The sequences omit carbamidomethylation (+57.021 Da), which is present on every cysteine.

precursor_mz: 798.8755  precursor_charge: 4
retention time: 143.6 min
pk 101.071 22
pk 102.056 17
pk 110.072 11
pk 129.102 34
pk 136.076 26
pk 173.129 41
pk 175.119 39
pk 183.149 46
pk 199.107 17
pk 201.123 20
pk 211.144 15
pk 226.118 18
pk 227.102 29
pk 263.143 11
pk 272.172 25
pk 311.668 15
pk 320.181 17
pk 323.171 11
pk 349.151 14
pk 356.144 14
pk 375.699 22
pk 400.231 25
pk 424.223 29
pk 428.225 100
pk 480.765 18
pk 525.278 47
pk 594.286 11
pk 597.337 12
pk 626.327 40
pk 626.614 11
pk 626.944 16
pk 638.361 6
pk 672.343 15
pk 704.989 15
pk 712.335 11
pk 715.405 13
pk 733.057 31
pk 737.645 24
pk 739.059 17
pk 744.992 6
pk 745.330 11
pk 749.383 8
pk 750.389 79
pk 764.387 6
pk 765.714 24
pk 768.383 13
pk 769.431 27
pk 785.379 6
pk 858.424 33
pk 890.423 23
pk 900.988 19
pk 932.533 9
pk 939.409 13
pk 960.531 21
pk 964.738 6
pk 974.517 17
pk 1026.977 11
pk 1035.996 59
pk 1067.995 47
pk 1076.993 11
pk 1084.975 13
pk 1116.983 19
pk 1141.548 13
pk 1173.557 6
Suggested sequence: RVGDPPQPLPEEPM(ox)EVQGAERAS(ph)PEPQR
Probability: 90%
Modified residues: oxidation on M14 and phosphorylation on S23; Formula: C131H211N40O49PS; Monoisotopic mass: 3191.4707 Da; Mass error: +0.7 ppm; Explained intensity: 57%; Bonds covered: 10 of 27; Species: Homo sapiens; Precursor neutral mass: 3191.473 Da; Residues whose order the peaks leave open: R1-D4, P10-E12, P13-S23, P24-E25, P26-Q27
Peak labels: imm Q (101.071); imm E (102.056); y1 (175.119); internal PL-CO (183.149); internal PE-CO (199.107); internal PL (211.144); internal PQ (226.118); internal PE (227.102); b5++ (263.143); b6++ (311.668); internal PPQ (323.171); internal PEE (356.144); b7++ (375.699); y3 (400.231); b8++ (424.223); b4 (428.225); b9++ (480.765); b5 (525.278); y5 (626.327); y16+++ (626.614); y16+++ M+1 (626.944); y19+++ (744.992); y19+++ M+1 (745.330); b7 (750.389); y14-H3PO4++ (768.383); y16-H3PO4++ (890.423); a9 (932.533); y16++ (939.409); b9 (960.531); y19-H3PO4++ (1067.995); y19++ (1116.983)

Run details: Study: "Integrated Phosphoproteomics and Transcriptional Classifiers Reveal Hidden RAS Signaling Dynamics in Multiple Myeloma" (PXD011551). Sample source (organism): Homo sapiens. Experimental condition: health: multiple myeloma; strain: AMO-1; extract: phosphopeptide enrichment (Fe3+-IMAC). Proteins were digested with trypsin. MS2 spectra: HCD, acquired on Q Exactive Plus.